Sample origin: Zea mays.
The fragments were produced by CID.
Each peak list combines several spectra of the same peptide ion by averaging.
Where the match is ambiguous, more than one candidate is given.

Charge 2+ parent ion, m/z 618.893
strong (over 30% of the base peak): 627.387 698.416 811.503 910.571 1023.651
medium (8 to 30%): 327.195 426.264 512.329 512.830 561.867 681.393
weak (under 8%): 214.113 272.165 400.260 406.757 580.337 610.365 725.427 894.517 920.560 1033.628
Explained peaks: 272.165 -> y2 +PR, 400.260 -> y3 +K, 627.387 -> y5 +NL, 698.416 -> y6 +A, 811.503 -> y7 +L, 910.571 -> y8 +V, 1023.651 -> y9 +I, 512.329 -> y9²⁺, 561.867 -> y10²⁺ +V, 214.113 -> b2 +NV, 327.195 -> b3 +I, 426.264 -> b4 +V, 681.393 -> y6-NH3, 610.365 -> parent-NH3²⁺
Proposed sequence: NVIVLANLKPR
Certainty: 0.99
Lower-ranked matches: none found
Modifications: none; Theoretical neutral mass: 1235.7714 Da; Share of listed intensity explained: 93%; Order not fixed by the main ion series: N7-L8, P10-R11